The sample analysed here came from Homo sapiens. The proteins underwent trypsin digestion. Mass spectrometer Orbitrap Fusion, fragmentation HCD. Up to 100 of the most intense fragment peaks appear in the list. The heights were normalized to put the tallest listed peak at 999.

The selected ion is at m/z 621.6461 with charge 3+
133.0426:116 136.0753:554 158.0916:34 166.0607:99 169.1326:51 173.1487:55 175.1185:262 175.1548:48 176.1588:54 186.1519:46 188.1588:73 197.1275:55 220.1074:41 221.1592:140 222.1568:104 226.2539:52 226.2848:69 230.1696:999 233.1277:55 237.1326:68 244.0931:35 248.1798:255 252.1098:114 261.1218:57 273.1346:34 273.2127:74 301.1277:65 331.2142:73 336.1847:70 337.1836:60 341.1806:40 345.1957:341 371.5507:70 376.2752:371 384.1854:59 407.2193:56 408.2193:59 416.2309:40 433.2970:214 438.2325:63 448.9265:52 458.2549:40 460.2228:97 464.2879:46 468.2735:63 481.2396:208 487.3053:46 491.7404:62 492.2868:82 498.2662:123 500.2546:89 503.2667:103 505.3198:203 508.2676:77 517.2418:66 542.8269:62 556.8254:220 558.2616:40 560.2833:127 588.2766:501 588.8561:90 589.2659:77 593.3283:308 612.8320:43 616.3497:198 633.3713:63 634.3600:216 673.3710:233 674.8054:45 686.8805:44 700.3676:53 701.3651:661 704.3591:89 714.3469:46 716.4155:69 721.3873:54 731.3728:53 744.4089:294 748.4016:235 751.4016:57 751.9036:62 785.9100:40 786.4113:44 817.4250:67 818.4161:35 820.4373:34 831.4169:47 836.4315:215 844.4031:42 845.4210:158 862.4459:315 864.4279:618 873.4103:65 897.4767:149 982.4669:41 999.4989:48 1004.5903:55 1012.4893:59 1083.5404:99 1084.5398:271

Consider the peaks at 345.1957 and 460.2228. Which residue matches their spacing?
A residue mass of 115.0269, that of aspartate (D), matches the observed gap of 115.0271.

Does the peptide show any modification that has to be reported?
Yes, this peptide carries a TMT 6/10/11-plex tag on the N-terminus, deamidation on N1 and a TMT 6/10/11-plex tag on K12.

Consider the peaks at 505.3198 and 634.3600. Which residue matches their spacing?
A residue mass of 129.0426, that of glutamate (E), matches the observed gap of 129.0402.

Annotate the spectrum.
376.2752 → y1 +K(+229.16)
505.3198 → y2 +E
634.3600 → y3 +E
748.4016 → y4 +N
862.4459 → y5 +N
999.4989 → y6 +H
500.2546 → y6++
345.1957 → b1 +(+229.16)-N(+0.98)
460.2228 → b2 +D
517.2418 → b3 +G
588.2766 → b4 +A
701.3651 → b5 +L
864.4279 → b6 +Y
487.3053 → y2-H2O
616.3497 → y3-H2O
731.3728 → y4-NH3
845.4210 → y5-NH3
982.4669 → y6-NH3
491.7404 → y6-NH3++
560.2833 → a4
673.3710 → a5
836.4315 → a6
244.0931 → int DGA
136.0753 → immonium Y
230.1696 → cleaved tag

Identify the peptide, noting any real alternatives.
{"(+229.16)-N(+0.98)DGALYHNNEEK(+229.16)": "confident, 99%"}

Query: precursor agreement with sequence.
Using the theoretical m/z of 621.6477, one obtains an error of -2.5 ppm.